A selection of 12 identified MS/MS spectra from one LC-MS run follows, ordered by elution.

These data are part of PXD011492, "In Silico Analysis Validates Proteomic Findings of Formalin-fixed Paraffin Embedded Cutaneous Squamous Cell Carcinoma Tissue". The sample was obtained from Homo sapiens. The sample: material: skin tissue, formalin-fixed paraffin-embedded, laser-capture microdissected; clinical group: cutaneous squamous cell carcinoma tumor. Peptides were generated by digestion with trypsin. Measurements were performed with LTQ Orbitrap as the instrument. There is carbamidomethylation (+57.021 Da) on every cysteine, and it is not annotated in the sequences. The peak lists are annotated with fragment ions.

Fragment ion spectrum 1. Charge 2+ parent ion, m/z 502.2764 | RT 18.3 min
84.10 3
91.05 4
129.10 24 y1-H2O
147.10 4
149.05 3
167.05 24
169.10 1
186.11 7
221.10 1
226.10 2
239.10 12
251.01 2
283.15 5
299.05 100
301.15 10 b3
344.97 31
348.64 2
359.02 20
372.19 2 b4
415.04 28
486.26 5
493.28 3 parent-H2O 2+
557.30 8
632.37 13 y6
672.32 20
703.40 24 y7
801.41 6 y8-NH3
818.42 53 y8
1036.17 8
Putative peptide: GKDASGNKVK
Match confidence: probable, 90%
Precursor error: -7.5 ppm
Cleavages seen: 3 of 9
From protein: Phosphoglycerate kinase 1 (PGK1, P00558)
Measured neutral mass: 1002.538 Da

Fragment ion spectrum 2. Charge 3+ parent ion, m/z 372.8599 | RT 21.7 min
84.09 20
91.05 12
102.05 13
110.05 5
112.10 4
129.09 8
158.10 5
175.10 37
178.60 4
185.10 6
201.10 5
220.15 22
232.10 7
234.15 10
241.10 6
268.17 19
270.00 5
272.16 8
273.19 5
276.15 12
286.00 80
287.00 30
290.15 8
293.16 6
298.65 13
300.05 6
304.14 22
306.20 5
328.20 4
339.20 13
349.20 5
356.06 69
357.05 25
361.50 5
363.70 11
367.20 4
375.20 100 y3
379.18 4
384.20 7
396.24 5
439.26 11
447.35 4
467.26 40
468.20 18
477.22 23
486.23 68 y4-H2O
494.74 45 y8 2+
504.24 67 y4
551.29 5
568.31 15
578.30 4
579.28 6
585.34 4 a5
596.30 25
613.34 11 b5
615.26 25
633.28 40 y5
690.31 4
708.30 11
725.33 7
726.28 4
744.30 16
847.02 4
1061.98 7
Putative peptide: KRAQEEAER
Match confidence: probable, 90%
Precursor error: -9.4 ppm
Cleavages seen: 4 of 8
From protein: Ezrin (EZR, P15311)
Measured neutral mass: 1115.558 Da

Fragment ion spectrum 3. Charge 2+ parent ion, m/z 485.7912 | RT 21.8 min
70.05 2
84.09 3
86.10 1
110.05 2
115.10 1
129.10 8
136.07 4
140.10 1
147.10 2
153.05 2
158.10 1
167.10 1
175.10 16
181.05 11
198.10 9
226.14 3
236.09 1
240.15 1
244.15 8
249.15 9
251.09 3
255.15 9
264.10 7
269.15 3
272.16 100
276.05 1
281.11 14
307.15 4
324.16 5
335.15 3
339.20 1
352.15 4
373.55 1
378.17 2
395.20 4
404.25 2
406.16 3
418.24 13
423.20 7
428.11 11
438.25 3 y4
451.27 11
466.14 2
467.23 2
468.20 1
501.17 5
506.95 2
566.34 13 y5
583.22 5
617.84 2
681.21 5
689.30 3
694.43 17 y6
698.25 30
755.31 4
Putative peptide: YIKKGHPK
Match confidence: probable, 90%
Precursor error: -8.4 ppm
Cleavages seen: 3 of 7
From protein: Core histone macro-H2A.1 (MACROH2A1, O75367)
Measured neutral mass: 969.568 Da

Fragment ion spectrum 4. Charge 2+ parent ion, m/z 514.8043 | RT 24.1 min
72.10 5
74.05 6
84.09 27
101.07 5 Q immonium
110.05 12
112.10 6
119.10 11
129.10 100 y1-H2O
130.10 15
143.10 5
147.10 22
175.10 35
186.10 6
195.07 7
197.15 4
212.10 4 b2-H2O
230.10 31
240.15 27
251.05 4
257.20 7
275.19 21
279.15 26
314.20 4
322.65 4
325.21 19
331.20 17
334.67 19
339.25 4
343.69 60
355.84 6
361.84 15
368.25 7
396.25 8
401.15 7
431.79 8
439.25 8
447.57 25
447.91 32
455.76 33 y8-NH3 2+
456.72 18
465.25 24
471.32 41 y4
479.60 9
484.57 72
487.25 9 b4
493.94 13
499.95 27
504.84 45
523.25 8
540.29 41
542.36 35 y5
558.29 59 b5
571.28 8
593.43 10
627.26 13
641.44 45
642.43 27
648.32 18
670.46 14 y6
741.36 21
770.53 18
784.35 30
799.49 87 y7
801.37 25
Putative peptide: TQEKAPVKK
Match confidence: confident, 98%
Precursor error: -8.3 ppm
Cleavages seen: 4 of 8
From protein: Myeloid cell nuclear differentiation antigen (MNDA, P41218)
Measured neutral mass: 1027.594 Da

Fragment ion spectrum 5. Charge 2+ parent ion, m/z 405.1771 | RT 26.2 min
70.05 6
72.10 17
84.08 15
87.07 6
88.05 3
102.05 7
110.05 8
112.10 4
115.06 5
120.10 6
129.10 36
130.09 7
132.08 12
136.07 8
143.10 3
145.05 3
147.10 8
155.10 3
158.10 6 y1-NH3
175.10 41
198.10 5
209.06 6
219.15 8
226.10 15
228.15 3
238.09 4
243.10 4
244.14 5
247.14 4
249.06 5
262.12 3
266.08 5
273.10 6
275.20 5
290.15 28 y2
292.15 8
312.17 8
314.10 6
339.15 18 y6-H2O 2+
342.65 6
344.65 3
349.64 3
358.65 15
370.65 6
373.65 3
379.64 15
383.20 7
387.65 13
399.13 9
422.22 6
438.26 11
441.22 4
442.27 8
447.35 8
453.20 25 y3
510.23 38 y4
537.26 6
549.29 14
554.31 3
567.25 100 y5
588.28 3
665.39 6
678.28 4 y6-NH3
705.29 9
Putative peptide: NQGGYDR
Match confidence: probable, 95%
Precursor error: -8.3 ppm
Cleavages seen: 4 of 6
From protein: RNA-binding protein 3 (RBM3, P98179)
Measured neutral mass: 808.340 Da

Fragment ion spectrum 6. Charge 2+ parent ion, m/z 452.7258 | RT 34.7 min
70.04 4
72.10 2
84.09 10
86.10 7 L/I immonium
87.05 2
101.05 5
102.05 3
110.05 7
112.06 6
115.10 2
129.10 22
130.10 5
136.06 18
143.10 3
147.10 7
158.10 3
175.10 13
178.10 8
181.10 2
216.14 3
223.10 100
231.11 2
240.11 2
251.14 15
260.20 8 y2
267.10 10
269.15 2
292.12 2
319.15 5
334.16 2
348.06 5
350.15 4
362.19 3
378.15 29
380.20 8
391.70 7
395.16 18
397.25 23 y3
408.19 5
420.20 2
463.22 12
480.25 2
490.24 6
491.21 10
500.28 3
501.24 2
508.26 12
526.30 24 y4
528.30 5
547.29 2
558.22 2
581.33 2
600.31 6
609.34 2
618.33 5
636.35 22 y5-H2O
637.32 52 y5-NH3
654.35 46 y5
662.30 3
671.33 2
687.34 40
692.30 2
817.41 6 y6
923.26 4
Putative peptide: SYQEHLK
Match confidence: confident, 99%
Precursor error: -8.8 ppm
Cleavages seen: 5 of 6
From protein: Guanylate-binding protein 1 (GBP1, P32455)
Measured neutral mass: 903.437 Da

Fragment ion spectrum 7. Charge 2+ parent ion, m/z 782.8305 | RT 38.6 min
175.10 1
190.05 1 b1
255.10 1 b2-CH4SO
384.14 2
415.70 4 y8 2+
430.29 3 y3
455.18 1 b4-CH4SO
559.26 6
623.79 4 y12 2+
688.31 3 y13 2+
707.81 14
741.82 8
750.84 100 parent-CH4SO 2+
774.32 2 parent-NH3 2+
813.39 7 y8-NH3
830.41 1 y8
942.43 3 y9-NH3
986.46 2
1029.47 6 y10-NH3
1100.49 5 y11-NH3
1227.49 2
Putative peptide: [Acetyl]-M[Oxidation]EEASEGGGNDRVR
Match confidence: probable, 90%
Precursor error: -7.6 ppm
Cleavages seen: 4 of 13
From protein: Vesicle-associated membrane protein 8 (VAMP8, Q9BV40)
Measured neutral mass: 1563.646 Da

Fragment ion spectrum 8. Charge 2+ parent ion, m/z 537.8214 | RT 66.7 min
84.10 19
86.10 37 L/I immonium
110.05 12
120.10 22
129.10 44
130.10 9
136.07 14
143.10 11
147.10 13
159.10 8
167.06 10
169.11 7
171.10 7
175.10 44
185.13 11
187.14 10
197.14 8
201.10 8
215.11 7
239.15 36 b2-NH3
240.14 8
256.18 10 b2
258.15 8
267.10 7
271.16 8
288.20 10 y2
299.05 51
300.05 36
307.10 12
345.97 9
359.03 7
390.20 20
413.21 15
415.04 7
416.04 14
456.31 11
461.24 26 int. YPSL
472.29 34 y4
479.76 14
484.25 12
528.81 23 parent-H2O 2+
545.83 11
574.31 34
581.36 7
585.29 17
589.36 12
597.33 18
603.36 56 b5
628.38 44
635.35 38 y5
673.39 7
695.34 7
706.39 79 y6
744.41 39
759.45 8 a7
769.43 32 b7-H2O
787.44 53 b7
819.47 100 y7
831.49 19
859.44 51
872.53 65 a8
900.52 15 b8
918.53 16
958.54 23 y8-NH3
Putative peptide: VRIAYPSLR
Match confidence: confident, 99%
Precursor error: -5.9 ppm
Cleavages seen: 6 of 8
From protein: Melanoma-associated antigen 4 (MAGEA4, P43358)
Measured neutral mass: 1073.628 Da

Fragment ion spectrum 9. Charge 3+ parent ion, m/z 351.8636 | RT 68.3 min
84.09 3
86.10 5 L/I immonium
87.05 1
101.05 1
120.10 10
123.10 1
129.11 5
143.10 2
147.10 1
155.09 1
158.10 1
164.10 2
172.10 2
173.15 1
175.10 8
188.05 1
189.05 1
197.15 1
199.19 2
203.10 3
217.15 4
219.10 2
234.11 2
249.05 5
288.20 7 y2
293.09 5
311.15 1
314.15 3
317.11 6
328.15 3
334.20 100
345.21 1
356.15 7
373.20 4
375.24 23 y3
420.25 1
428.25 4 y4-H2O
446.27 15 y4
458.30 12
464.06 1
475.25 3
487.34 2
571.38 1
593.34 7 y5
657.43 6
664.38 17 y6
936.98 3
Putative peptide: NFKAFASLR
Match confidence: confident, 99%
Precursor error: -7.3 ppm
Cleavages seen: 5 of 8
From protein: Large ribosomal subunit protein eL13 (RPL13, P26373)
Measured neutral mass: 1052.569 Da

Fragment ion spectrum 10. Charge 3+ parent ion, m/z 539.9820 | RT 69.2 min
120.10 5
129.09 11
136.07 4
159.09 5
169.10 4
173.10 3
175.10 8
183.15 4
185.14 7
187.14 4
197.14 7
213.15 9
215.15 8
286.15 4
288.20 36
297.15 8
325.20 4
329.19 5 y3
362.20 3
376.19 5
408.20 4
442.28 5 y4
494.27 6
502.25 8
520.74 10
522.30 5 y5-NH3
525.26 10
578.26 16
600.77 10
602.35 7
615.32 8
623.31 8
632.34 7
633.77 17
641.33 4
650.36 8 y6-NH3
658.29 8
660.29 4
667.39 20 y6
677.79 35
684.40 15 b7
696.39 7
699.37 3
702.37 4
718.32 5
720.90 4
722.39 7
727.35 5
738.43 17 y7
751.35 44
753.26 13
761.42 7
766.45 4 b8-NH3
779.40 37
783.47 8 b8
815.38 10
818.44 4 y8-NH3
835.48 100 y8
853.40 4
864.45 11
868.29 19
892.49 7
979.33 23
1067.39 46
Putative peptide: AKVTLNGVPAQPLGPR
Match confidence: probable, 90%
Precursor error: -7.4 ppm
Cleavages seen: 6 of 15
From protein: Intercellular adhesion molecule 1 (ICAM1, P05362)
Measured neutral mass: 1616.924 Da

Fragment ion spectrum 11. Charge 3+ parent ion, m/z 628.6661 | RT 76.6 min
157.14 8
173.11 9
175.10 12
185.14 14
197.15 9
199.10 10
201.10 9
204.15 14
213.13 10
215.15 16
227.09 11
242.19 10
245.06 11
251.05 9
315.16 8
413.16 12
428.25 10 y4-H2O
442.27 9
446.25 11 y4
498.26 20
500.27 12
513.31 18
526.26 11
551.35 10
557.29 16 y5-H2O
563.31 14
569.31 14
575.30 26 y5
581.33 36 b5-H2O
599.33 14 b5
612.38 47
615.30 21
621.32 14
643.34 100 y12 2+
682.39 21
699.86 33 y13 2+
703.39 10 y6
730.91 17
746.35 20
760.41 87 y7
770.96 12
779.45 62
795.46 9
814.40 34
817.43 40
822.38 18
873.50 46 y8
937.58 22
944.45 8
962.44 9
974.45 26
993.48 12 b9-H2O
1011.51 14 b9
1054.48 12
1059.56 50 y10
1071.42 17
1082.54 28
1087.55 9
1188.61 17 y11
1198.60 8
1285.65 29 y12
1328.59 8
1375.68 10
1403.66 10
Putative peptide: EDLKLPEGELGKEIEGK
Match confidence: confident, 99%
Precursor error: -6.5 ppm
Cleavages seen: 9 of 16
From protein: Eukaryotic translation initiation factor 5A-2 (EIF5A2, Q9GZV4)
Measured neutral mass: 1882.976 Da

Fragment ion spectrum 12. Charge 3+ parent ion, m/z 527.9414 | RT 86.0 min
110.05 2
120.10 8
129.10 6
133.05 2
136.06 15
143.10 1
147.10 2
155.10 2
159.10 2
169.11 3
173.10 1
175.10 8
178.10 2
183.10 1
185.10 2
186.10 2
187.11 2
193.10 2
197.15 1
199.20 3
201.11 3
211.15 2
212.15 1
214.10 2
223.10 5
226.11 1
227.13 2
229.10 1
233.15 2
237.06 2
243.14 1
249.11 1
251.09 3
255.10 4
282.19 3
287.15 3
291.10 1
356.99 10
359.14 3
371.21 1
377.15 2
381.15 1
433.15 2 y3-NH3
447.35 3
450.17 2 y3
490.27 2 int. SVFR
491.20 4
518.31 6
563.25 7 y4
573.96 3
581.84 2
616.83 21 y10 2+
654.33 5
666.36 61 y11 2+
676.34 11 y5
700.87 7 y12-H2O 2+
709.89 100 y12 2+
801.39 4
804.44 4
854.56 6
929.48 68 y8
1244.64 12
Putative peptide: YSVFRPGVLLCDR
Match confidence: confident, 99%
Precursor error: -6.9 ppm
Cleavages seen: 7 of 12
From protein: Protein HTATIP2 (HTATIP2, Q9BUP3)
Measured neutral mass: 1580.802 Da